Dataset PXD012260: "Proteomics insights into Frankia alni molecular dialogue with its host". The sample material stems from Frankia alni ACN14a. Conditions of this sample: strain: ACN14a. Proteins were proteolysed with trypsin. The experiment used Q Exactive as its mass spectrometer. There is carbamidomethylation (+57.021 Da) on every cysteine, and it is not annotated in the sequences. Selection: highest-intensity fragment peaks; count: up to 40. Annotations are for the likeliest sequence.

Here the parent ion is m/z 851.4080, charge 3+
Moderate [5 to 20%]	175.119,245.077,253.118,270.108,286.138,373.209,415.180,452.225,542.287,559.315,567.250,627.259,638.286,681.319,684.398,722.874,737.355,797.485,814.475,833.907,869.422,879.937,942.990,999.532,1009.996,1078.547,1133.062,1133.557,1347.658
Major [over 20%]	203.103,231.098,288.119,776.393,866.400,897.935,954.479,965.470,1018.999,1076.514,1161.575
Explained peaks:
| m/z | ion |
|---|---|
| 175.119 | y1 |
| 203.103 | a2 |
| 231.098 | b2 |
| 245.077 | DE internal |
| 270.108 | b3-18 |
| 286.138 | GLD internal |
| 288.119 | b3 |
| 415.180 | EGLD internal |
| 542.287 | y4-17 |
| 559.315 | y4 |
| 627.259 | b6-18 |
| 776.393 | y13(2+) |
| 814.475 | y7 |
| 833.907 | y14(2+) |
| 869.422 | y15(2+) |
| 897.935 | y16(2+) |
| 954.479 | y17(2+) |
| 1009.996 | y18-18(2+) |
| 1018.999 | y18(2+) |
| 1076.514 | y19(2+) |
| 1133.062 | y20(2+) |
| 1133.557 | y20(2+) isotope |
Putative peptide: TEGLDELGADYLNSMEAAIPMRR (98%)
Elemental formula: C107H174N30O38S2; Calculated mass: 2551.2047 Da; Error: -1.0 ppm; Matched intensity: 68%; Backbone bonds with an ion: 12 of 22; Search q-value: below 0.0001; Source protein: 3-ketoacyl-CoA reductase (fabG, Q0REB9); Species: Frankia alni; Neutral mass: 2551.202 Da